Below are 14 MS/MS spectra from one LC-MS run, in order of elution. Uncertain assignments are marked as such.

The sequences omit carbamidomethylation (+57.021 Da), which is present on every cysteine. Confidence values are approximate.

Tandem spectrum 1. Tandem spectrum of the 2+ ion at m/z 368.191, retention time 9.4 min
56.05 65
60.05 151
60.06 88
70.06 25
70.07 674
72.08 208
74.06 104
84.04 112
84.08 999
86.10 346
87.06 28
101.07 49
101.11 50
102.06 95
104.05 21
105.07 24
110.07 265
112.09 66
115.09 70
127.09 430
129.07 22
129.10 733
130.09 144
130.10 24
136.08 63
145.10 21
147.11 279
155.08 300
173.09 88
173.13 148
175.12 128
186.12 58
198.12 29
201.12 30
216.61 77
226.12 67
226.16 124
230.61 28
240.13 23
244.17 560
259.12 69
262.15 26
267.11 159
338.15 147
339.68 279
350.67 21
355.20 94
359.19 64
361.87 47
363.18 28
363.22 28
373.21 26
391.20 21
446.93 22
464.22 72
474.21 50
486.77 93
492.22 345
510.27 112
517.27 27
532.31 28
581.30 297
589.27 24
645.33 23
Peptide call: GPAHEPK, 0.99
Matched intensity: 74%
Cleavages seen: 6 of 6
Peak annotations: immonium K-NH3 84.08 | y1-H2O 129.10 | immonium P 70.07 | y2 244.17 | a2 127.09 | b5 492.22 | b2 155.08 | y5 581.30 | y1 147.11 | y6++ 339.68 | immonium H 110.07 | int HE 267.11 | int AHE 338.15 | y1-NH3 130.09 | y2-H2O 226.16 | y4 510.27 | immonium E-H2O 84.04 | immonium E 102.06 | y3-H2O 355.20 | a5 464.22 | b3 226.12 | precursor-H2O++ 359.19 | immonium K 101.11 | b5-H2O 474.21 | a3 198.12 | b4 363.18 | y3 373.21 | b6 589.27

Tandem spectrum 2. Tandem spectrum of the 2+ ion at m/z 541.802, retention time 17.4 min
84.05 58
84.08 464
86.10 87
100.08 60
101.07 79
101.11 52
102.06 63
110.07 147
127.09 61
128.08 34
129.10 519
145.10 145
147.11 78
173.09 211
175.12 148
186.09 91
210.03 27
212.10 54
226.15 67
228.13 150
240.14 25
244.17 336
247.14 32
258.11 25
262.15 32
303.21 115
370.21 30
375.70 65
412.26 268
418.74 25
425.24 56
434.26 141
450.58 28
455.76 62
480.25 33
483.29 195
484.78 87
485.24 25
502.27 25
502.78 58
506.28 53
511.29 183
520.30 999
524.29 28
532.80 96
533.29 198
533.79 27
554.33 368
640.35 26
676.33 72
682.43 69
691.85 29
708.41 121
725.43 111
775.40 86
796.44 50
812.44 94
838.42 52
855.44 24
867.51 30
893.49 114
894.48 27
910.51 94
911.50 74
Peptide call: ATGQK[+43.0058]AAPAPK, 0.90
Matched intensity: 51%
Cleavages seen: 8 of 10
Peak annotations: y1-H2O 129.10 | immonium K-NH3 84.08 | y6 554.33 | y2 244.17 | y4 412.26 | b2 173.09 | precursor-NH3++ 533.29 | y5 483.29 | a2 145.10 | y7-NH3 708.41 | y9-NH3 893.49 | y7 725.43 | y9 910.51 | immonium Q 101.07 | y1 147.11 | y2-H2O 226.15 | b8-H2O++ 375.70 | y9++ 455.76 | immonium Q-NH3 84.05 | b3-H2O 212.10 | y10++ 506.28 | immonium K 101.11 | int AAP 240.14

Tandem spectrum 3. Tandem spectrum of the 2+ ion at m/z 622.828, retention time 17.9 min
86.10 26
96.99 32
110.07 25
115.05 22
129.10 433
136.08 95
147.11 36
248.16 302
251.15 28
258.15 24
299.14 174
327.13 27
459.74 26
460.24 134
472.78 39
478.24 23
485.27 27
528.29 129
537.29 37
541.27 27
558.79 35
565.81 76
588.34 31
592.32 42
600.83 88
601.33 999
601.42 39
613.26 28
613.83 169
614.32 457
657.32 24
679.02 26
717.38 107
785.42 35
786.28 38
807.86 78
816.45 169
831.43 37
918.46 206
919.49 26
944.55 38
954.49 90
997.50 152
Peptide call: [+43.0058]-AGEKVEKPDTK, 0.85 / something else, 0.15
Matched intensity: 52%
Cleavages seen: 9 of 10
Peak annotations: precursor-NH3++ 614.32 | y1-H2O 129.10 | y2 248.16 | precursor-H2O++ 613.83 | y7 816.45 | b9 997.50 | y4 460.24 | y9-H2O++ 528.29 | y6 717.38 | y10++ 565.81 | y8++ 472.78 | y8 944.55 | y9++ 537.29 | y1 147.11 | b7 785.42 | y5 588.34 | int EK 258.15 | b6 657.32 | b1 115.05

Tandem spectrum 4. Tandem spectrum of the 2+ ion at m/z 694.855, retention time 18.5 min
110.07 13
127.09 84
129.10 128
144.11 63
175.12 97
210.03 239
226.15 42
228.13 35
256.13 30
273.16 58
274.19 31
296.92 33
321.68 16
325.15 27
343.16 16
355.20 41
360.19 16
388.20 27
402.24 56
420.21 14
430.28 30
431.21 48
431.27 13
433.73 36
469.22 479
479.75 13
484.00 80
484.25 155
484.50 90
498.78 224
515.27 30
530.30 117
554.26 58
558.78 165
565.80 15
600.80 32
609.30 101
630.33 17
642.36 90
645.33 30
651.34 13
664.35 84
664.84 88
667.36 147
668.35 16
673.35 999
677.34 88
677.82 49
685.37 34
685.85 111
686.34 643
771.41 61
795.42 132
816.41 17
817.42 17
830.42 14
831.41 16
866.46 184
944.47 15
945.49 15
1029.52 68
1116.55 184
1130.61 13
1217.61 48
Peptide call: K[+43.0058]TSYAQHQQVR, 0.80 / [+43.0058]-KTSYAQHQQVR, 0.10
The peaks do not settle the modification site.
Peak annotations under the best match: precursor-NH3++ 686.34 | y9 1116.55 | y7 866.46 | y9++ 558.78 | y5 667.36 | y6 795.42 | y4 530.30 | precursor-H2O++ 685.85 | y10++ 609.30 | y1 175.12 | y8 1029.52 | a1 144.11 | b2 273.16 | y3 402.24 | y10 1217.61 | y7++ 433.73 | y2 274.19 | y8++ 515.27 | b2-NH3 256.13 | b3-NH3 343.16 | b3 360.19 | immonium H 110.07

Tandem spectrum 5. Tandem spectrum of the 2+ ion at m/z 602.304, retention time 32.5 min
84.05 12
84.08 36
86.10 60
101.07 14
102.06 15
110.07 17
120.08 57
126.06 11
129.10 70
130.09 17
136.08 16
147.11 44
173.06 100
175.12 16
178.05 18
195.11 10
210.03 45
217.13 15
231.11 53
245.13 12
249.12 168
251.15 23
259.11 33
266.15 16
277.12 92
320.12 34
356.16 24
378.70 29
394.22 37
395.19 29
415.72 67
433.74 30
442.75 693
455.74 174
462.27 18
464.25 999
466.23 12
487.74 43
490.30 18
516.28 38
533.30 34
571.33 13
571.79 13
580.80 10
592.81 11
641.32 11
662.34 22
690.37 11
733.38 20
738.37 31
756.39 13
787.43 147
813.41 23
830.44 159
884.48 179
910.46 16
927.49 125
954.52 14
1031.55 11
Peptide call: EFPPAEAGSK[+43.0058]K, 0.85 / something else, 0.15
Matched intensity: 58%
Cleavages seen: 7 of 10
Peak annotations: y9++ 464.25 | y9-NH3++ 455.74 | a2 249.12 | y8 830.44 | y9 927.49 | b2 277.12 | y1-H2O 129.10 | y8++ 415.72 | immonium F 120.08 | y1 147.11 | y5-NH3 516.28 | immonium K-NH3 84.08 | y5 533.30 | b2-H2O 259.11 | int PPAE 395.19 | b3-H2O 356.16 | y8-NH3 813.41 | y6 662.34 | y7 733.38 | y4 462.27 | y1-NH3 130.09 | int PPA 266.15 | y9-NH3 910.46 | int FP-CO 217.13 | a1 102.06 | int PPAEA 466.23 | int FP 245.13 | int PP 195.11

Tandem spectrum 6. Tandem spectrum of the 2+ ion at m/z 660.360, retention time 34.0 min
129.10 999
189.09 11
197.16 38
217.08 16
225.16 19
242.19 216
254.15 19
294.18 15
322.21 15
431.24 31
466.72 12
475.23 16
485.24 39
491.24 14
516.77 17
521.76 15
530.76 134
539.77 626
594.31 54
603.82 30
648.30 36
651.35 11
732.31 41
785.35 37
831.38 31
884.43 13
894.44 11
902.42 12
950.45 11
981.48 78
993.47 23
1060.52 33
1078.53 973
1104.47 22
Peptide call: LKPPVHYN[-17.0265]GPSK, 0.70 / something else, 0.30
Peak annotations: y1-H2O 129.10 | y10 1078.53 | y10++ 539.77 | b2 242.19 | y10-H2O++ 530.76 | y9 981.48 | int PPVHY 594.31 | y5 485.24 | y7 785.35 | y6 648.30 | y10-H2O 1060.52 | int PPVH 431.24 | y11++ 603.82 | b2-NH3 225.16 | b3-NH3 322.21 | int PPV 294.18 | y9++ 491.24 | y8 884.43 | precursor-H2O++ 651.35

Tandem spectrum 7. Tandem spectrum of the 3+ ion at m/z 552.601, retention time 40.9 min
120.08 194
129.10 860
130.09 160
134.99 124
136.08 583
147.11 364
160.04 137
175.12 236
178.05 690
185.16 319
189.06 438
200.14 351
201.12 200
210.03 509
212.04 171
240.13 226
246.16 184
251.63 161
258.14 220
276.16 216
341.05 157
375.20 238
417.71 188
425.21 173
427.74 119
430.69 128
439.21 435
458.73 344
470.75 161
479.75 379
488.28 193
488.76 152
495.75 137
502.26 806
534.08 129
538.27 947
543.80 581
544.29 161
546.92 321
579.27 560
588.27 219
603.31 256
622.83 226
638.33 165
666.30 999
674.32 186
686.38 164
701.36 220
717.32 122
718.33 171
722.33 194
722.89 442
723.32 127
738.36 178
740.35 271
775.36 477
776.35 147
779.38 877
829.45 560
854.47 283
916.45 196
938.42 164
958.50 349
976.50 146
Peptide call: HK[+43.0058]NMSVHLSPCFR, 0.45 / [+43.0058]-HKNMSVHLSPCFR, 0.30 / something else, 0.25
The peaks do not settle the modification site.
Peak annotations under the best match: y5 666.30 | y6 779.38 | y4 579.27 | b7++ 439.21 | y7++ 458.73 | precursor-NH3+++ 546.92 | b6 740.35 | y1 175.12 | y7 916.45 | immonium F 120.08 | b6-H2O 722.33 | y11++ 674.32 | b8++ 495.75 | b7-NH3++ 430.69 | b6-NH3 723.32

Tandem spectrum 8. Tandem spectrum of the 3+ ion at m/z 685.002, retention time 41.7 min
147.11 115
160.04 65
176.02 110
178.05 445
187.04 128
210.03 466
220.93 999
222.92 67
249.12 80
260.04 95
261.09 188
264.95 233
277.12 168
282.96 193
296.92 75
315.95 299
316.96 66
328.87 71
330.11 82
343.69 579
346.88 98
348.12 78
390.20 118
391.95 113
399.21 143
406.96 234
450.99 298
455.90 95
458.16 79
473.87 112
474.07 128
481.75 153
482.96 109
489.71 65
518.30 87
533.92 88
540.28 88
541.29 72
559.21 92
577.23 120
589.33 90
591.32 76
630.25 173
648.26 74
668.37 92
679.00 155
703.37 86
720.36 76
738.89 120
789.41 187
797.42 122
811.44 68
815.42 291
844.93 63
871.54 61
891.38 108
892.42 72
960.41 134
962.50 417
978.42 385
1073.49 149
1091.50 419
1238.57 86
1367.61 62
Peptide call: YN[-17.0265]SQTAKDSIFEPAKGGEK, 0.70 / something else, 0.30
Peak annotations: y7++ 343.69 | b10 1091.50 | y9 962.50 | b9 978.42 | y8 815.42 | b2 261.09 | y15++ 789.41 | b6-H2O 630.25 | int FE 277.12 | precursor-H2O+++ 679.00 | y9++ 481.75 | b10-H2O 1073.49 | y8-H2O++ 399.21 | b9-H2O 960.41 | y8-H2O 797.42 | b5 577.23 | y14++ 738.89 | y4 390.20 | y1 147.11 | b8 891.38 | b5-H2O 559.21 | y7-H2O 668.37 | y6 589.33 | int PAKGGE 540.28 | y5 518.30 | b11 1238.57 | y13++ 703.37 | b3-H2O 330.11 | int FE-CO 249.12 | b4-H2O 458.16 | b3 348.12 | b6 648.26 | b9++ 489.71 | y16-NH3++ 844.93 | b12 1367.61

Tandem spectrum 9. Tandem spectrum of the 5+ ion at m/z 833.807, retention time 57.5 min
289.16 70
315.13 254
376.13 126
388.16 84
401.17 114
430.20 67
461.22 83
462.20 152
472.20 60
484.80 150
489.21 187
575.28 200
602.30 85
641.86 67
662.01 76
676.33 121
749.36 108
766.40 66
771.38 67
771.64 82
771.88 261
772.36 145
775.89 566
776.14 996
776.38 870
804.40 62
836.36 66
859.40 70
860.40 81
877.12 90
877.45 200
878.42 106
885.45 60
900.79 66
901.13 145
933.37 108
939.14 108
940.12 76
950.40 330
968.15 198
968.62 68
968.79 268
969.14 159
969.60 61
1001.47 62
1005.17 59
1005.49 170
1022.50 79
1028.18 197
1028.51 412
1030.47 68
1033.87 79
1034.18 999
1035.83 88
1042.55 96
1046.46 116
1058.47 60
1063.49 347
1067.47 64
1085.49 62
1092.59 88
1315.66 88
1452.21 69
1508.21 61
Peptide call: NAEFLTCNIPTSNASNNMVTTEKVEN[+0.9840]GQEPVIKLENR selected as M+2, 0.45 / NAEFLTCNIPTSNASNN[+0.9840]MVTTEKVENGQEPVIKLENR selected as M+2, 0.20 / NAEFLTCNIPTSNASN[+0.9840]NMVTTEKVENGQEPVIKLENR selected as M+2, 0.20 / something else, 0.15
Peak annotations under the best match: y28+++ 1034.18 | b9 1063.49 | b8 950.40 | b3 315.13 | y23+++ 877.45 | b5 575.28 | y26+++ 968.15 | int LTCN 489.21 | b4 462.20 | y8++ 484.80 | y24+++ 901.13 | int TCN 376.13 | b6 676.33 | b9-NH3 1046.46 | int VEN[+0.9840]G 401.17 | y25+++ 939.14 | b8-NH3 933.37 | y19++ 1092.59 | y23++ 1315.66 | int CNI 388.16 | y17+++ 662.01 | y2 289.16 | y11++ 641.86 | b7 836.36

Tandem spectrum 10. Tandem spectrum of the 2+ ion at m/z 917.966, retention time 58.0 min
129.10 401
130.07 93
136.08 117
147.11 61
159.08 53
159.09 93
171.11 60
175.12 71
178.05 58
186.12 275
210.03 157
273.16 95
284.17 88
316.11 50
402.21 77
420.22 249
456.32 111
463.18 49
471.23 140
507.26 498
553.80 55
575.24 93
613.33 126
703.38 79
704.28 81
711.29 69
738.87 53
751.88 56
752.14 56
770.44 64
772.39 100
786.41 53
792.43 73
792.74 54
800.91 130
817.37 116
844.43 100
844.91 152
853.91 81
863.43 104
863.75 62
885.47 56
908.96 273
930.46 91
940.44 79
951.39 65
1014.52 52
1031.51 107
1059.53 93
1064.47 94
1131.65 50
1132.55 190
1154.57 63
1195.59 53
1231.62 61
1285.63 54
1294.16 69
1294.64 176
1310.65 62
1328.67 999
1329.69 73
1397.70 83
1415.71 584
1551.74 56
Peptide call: FSGKSPVTTLLECMHK, 0.99
Matched intensity: 65%
Cleavages seen: 14 of 15
Peak annotations: y11 1328.67 | y12 1415.71 | b5 507.26 | y1-H2O 129.10 | int GK 186.12 | precursor-H2O++ 908.96 | b4 420.22 | y9 1132.55 | b15++ 844.91 | y14++ 800.91 | y6 817.37 | y8 1031.51 | y15++ 844.43 | y13++ 772.39 | int SGK 273.16 | y4 575.24 | y7 930.46 | y2 284.17 | y12-H2O 1397.70 | y5 704.28 | b7 703.38 | b4-H2O 402.21 | y11-H2O 1310.65 | y10 1231.62 | y1 147.11 | b14 1551.74 | b8-H2O 786.41 | b11 1131.65

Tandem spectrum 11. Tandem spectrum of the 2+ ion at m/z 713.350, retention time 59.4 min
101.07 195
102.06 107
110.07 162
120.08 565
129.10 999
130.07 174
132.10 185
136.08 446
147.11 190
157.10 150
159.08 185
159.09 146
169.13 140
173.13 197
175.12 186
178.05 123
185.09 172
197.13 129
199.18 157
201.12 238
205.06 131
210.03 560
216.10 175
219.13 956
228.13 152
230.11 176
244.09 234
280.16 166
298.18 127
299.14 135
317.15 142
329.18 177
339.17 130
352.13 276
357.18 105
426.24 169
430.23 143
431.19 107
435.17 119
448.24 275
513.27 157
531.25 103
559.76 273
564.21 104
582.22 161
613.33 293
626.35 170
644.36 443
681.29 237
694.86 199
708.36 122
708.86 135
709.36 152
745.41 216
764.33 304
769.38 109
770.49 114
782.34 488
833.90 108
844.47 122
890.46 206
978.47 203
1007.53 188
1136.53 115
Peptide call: M[+15.9949]GFTEVTPVTGASL, 0.99
Matched intensity: 51%
Cleavages seen: 9 of 13
Peak annotations: y2 219.13 | immonium F 120.08 | b7 782.34 | y7 644.36 | b7-H2O 764.33 | b3 352.13 | y5 448.24 | y2-H2O 201.12 | b6 681.29 | y8 745.41 | b9 978.47 | int TG 159.08 | y1 132.10 | y4-H2O 329.18 | int TGA 230.11 | int GAS 216.10 | y7-H2O 626.35 | int VTP-H2O 280.16 | b5 582.22 | int PVTGAS 513.27 | y5-H2O 430.23 | int TGAS 317.15 | int PV-CO 169.13 | b2 205.06 | int PV 197.13 | int VTP 298.18 | y9 844.47 | b4-H2O 435.17 | b11 1136.53 | immonium E 102.06 | b5-H2O 564.21

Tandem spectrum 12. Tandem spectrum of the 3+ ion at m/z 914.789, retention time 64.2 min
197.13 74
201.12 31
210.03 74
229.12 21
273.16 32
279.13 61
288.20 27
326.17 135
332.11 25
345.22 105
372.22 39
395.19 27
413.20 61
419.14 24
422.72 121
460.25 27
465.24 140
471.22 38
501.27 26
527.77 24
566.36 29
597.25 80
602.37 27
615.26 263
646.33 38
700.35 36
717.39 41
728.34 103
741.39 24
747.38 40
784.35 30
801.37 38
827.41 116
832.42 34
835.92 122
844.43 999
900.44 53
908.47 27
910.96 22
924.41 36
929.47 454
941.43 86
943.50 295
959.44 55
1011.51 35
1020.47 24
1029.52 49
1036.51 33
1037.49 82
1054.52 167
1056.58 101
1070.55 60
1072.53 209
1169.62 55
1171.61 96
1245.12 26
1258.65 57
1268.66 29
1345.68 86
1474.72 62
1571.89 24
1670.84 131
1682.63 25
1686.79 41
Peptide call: [+43.0058]-TKVENGEGTIPVESSDIVPTWDGIR, 0.70 / TK[+43.0058]VENGEGTIPVESSDIVPTWDGIR, 0.20 / something else, 0.10
The peaks do not settle the modification site.
Peak annotations under the best match: y7 844.43 | y8 943.50 | int PVESSD 615.26 | b10 1072.53 | b10-H2O 1054.52 | int PVE 326.17 | y15 1670.84 | y15++ 835.92 | y7++ 422.72 | y7-NH3 827.41 | y3 345.22 | y9 1056.58 | y10 1171.61 | y12 1345.68 | b9-H2O 941.43 | int PV 197.13 | y13 1474.72 | int PVES 413.20 | y11 1258.65 | b9 959.44 | b17++ 900.44 | b16 1686.79 | y6 747.38 | b3 372.22 | b9-H2O++ 471.22 | b7 801.37 | y5 646.33 | b2 273.16 | int VE-CO 201.12 | b7-NH3 784.35 | b12 1268.66 | y4 460.25 | y2 288.20 | b4 501.27 | int ESSD 419.14 | b10-H2O++ 527.77 | int VE 229.12

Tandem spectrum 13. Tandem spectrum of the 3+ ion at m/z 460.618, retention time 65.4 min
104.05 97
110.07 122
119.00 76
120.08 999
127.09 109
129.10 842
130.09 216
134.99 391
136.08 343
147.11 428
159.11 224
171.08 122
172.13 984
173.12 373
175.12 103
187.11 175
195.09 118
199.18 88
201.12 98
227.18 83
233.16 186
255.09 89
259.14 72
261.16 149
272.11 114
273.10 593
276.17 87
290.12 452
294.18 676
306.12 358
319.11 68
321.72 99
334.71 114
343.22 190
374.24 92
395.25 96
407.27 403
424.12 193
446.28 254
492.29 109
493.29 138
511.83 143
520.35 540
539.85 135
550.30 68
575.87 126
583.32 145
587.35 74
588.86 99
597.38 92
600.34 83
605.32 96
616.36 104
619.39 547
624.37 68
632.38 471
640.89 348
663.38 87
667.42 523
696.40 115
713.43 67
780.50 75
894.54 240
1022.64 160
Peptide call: VSK[+43.0058]KNIFLLFK, 0.50 / [+43.0058]-VSKKNIFLLFK, 0.35
The peaks do not settle the modification site.
Peak annotations under the best match: immonium F 120.08 | y1-H2O 129.10 | y2 294.18 | y4 520.35 | y5 667.42 | y10-NH3++ 632.38 | y1 147.11 | y3 407.27 | y10++ 640.89 | y7 894.54 | a2 159.11 | y1-NH3 130.09 | int IF-CO 233.16 | b2 187.11 | y8 1022.64 | int IF 261.16 | b5-NH3 583.32 | y8++ 511.83 | b6-NH3 696.40 | y9-NH3++ 588.86 | int IFL 374.24 | int LL-CO 199.18 | y2-H2O 276.17 | int LL 227.18 | b5 600.34 | y6 780.50 | int SK[+43.0058] 259.14 | b6 713.43

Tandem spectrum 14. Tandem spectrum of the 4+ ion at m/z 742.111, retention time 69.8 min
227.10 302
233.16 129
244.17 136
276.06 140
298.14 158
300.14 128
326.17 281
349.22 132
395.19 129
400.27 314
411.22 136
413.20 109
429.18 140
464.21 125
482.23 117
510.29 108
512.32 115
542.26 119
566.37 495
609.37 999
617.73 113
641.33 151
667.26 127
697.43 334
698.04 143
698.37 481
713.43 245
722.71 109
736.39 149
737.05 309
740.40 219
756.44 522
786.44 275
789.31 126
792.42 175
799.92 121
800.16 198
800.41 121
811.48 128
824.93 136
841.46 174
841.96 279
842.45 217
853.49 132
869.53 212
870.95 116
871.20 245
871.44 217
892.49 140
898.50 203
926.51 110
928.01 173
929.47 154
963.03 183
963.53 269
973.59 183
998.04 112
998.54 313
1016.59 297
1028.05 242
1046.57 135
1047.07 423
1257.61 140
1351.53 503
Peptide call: DCGCKPCICTVPEVSSVFIFPPK[+43.0058]PK, 0.40 / something else, 0.60
Peak annotations: y5 609.37 | y6 756.44 | b11 1351.53 | y8 1016.59 | int VPE 326.17 | b2 276.06 | y2 244.17 | b11-H2O++ 667.26 | b13++ 789.31 | y4 512.32 | b10-H2O++ 617.73 | int PEVS 413.20

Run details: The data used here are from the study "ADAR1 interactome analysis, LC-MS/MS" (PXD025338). This one is from Homo sapiens. The study examines how the E3 ubiquitin ligase SMURF2 regulates the RNA editing enzyme ADAR1p110 and its protein-protein interactions. Tagged ADAR1p110 or MYC-tagged proteins were immunoprecipitated from transduced HEK-293T cells and the co-purified proteins were identified by LC-MS/MS. The sample: strain: HEK-293T; material: cells. Peptides were generated by digestion with trypsin. Instrument used: Q Exactive. Fragmentation used: HCD.